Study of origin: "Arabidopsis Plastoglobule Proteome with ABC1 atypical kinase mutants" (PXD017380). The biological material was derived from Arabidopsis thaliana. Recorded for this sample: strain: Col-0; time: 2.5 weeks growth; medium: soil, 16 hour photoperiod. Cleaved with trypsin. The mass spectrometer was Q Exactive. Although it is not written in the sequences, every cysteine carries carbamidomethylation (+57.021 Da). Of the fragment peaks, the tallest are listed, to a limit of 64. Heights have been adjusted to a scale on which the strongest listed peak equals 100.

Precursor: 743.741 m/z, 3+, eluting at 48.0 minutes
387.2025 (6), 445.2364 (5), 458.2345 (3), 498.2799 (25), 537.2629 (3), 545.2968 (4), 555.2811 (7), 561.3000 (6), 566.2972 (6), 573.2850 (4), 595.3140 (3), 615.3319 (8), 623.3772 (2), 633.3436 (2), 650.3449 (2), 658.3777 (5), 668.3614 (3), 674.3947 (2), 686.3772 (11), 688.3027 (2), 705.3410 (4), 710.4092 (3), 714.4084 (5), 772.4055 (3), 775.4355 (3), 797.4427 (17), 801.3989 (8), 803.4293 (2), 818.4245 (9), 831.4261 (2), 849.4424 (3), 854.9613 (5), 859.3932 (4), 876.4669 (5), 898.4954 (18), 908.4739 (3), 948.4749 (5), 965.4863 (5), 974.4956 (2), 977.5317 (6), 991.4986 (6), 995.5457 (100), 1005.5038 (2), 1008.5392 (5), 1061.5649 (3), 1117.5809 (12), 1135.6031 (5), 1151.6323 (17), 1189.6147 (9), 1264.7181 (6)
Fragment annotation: y5 623.3772; y6 710.4092; y7 797.4427; y8 898.4954; y9 995.5457; y9 2+ 498.2799; y11 1151.6323; y12 1264.7181; b6 705.3410; b7 818.4245; b8 965.4863; b10 1135.6031; y9-H2O 977.5317; y15-H2O 2+ 854.9613; b6-NH3 688.3027; b7-NH3 801.3989; b8-NH3 948.4749; b9-NH3 1061.5649; b10-H2O 1117.5809; int LAW[Oxidation] 387.2025
First choice: FNGLAW[Oxidation]LFLGVPTSSSLLYK [0.70]
Precursor neutral mass: 2228.201 Da